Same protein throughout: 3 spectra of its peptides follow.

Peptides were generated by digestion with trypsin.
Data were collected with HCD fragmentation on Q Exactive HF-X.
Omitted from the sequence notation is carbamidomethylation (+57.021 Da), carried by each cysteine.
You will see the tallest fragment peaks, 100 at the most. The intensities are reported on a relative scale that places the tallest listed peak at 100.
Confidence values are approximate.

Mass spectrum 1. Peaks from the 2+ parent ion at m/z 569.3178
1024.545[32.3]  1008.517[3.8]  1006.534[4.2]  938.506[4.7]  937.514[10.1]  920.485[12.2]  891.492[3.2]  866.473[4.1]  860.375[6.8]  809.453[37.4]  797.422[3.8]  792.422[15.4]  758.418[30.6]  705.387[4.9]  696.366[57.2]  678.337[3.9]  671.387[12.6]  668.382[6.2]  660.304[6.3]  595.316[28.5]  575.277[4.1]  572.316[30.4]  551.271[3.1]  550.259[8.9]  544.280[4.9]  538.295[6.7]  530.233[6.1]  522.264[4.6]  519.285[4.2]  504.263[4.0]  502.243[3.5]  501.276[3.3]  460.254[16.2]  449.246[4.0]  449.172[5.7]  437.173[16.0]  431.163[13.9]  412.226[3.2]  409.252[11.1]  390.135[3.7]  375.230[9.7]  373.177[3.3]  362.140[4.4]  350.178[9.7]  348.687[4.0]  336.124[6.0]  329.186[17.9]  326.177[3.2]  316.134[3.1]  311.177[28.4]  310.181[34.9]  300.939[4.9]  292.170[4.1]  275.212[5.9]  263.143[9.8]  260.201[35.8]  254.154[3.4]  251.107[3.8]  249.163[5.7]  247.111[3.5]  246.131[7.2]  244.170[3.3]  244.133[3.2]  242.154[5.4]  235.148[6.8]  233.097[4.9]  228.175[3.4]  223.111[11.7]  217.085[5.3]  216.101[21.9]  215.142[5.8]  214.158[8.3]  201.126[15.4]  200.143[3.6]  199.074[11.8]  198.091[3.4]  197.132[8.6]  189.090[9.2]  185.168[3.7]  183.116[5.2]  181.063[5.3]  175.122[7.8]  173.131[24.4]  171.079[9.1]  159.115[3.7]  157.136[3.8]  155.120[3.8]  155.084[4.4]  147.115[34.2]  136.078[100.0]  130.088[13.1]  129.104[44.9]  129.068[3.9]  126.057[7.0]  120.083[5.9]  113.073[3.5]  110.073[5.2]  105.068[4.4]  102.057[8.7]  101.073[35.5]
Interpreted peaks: y1 at 147.115 | y2 at 260.201 | y3 at 375.230 | y4 at 538.295 | y5 at 595.316 | y6 at 696.366 | y6++ at 348.687 | y7 at 809.453 | y8 at 937.514 | y9 at 1024.545 | b2 at 201.126 | b3 at 329.186 | y1-H2O at 129.104 | y1-NH3 at 130.088 | y7-NH3 at 792.422 | y8-NH3 at 920.485 | y8-H2O++ at 460.254 | y9-H2O at 1006.534 | y9-NH3++ at 504.263 | b2-H2O at 183.116 | b3-H2O at 311.177 | a2 at 173.131 | internal-IT-H2O at 197.132 | internal-SQ-H2O at 198.091 | internal-QI-CO at 214.158 | internal-IT at 215.142 | internal-SQ at 216.101 | internal-QI at 242.154 | internal-GYD at 336.124 | internal-TGYD at 437.173 | Q immonium at 101.073 | Y immonium at 136.078
Match: ISQITGYDIK (0.99)

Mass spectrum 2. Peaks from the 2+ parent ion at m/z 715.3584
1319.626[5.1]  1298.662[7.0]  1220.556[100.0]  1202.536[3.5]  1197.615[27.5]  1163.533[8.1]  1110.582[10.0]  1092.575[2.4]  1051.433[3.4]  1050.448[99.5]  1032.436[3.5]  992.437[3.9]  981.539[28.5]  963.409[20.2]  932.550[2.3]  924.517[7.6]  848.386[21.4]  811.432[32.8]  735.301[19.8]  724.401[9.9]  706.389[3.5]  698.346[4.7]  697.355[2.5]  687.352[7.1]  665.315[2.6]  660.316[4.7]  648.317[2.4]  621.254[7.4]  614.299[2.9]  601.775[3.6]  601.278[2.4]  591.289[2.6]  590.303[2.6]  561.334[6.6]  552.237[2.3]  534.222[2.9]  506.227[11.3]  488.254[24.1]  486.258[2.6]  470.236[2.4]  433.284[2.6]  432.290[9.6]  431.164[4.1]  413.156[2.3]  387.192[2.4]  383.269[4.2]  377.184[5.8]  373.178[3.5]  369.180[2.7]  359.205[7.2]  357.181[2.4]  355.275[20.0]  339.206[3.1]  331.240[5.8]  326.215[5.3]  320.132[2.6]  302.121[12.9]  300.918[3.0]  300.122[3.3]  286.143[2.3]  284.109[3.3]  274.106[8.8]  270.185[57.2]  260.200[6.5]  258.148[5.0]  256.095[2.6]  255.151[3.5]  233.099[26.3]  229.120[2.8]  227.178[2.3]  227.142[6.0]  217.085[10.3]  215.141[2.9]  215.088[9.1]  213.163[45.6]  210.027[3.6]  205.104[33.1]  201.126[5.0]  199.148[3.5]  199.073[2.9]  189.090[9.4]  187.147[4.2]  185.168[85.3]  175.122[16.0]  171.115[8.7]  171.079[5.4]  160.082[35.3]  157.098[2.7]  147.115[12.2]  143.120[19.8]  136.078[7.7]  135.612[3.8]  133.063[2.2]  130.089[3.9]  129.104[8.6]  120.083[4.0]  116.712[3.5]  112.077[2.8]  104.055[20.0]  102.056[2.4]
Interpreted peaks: y1 at 147.115 | y2 at 260.200 | y3 at 331.240 | y4 at 432.290 | y5 at 561.334 | y6 at 724.401 | y7 at 811.432 | y8 at 924.517 | y9 at 981.539 | y10 at 1110.582 | y11 at 1197.615 | y12 at 1298.662 | b2 at 233.099 | b3 at 320.132 | y1-H2O at 129.104 | y1-NH3 at 130.089 | y6-H2O at 706.389 | y10-H2O at 1092.575 | y11-H2O++ at 590.303 | b2-H2O at 215.088 | b3-H2O at 302.121 | b4-H2O at 431.164 | b6-H2O at 601.278 | a2 at 205.104 | internal-SEG-H2O at 256.095 | internal-GLS at 258.148 | internal-SEG at 274.106 | internal-SEGL at 387.192 | E immonium at 102.056 | M immonium at 104.055 | Y immonium at 136.078
Match: MTSEGLSYETALK (0.99)

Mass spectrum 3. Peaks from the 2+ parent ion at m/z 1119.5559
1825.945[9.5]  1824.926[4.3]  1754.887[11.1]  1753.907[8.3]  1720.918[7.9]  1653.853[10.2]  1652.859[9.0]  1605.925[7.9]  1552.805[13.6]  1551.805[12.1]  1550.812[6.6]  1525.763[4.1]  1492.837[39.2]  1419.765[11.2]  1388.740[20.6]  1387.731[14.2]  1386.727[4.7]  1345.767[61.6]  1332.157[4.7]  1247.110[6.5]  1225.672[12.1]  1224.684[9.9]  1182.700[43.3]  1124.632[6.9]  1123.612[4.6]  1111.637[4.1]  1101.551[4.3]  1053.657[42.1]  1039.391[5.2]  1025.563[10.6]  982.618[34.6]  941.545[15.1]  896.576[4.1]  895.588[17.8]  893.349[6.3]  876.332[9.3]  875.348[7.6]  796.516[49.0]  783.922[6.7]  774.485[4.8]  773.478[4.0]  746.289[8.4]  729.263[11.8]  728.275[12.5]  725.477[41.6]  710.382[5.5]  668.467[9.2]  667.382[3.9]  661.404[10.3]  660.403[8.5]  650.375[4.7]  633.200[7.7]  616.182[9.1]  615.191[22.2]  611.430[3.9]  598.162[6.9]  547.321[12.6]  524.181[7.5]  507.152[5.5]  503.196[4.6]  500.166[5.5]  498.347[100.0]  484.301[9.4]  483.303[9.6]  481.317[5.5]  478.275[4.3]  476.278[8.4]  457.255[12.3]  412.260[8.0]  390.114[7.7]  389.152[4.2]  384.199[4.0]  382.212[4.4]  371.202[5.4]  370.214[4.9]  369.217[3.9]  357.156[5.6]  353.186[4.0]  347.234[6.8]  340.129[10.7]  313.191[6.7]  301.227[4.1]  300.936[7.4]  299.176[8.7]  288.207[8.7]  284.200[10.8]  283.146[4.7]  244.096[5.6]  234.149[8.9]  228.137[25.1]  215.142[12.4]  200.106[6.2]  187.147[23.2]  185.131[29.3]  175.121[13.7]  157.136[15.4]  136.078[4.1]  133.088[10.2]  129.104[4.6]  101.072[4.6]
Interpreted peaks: y1 at 175.121 | y2 at 288.207 | y4 at 498.347 | y5 at 611.430 | y7 at 725.477 | y8 at 796.516 | y9 at 895.588 | y10 at 982.618 | y11 at 1053.657 | y12 at 1182.700 | y13 at 1345.767 | y14 at 1492.837 | y15 at 1605.925 | b2 at 244.096 | b5 at 633.200 | b6 at 746.289 | y4-NH3 at 481.317 | y10-NH3++ at 483.303 | b3-H2O at 340.129 | b4-H2O at 500.166 | b5-H2O at 615.191 | b6-H2O at 728.275 | b6-NH3 at 729.263 | b7-H2O at 875.348 | b7-NH3 at 876.332 | b8-NH3 at 1039.391 | internal-VAG at 228.137 | internal-AGGI at 299.176 | internal-CDL at 389.152 | internal-NCD at 390.114 | internal-NCDL at 503.196 | Y immonium at 136.078
Match: ENNCDLFYEASVAGGIPILR (0.90)

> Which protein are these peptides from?
Homoserine dehydrogenase (hom, A0A1D2KIY0, Brochothrix thermosphacta).

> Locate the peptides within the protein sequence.
ISQITGYDIK (29-38), ENNCDLFYEASVAGGIPILR (121-140), MTSEGLSYETALK (169-181).

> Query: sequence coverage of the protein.
Sequence coverage is 10% (43 of 426 residues).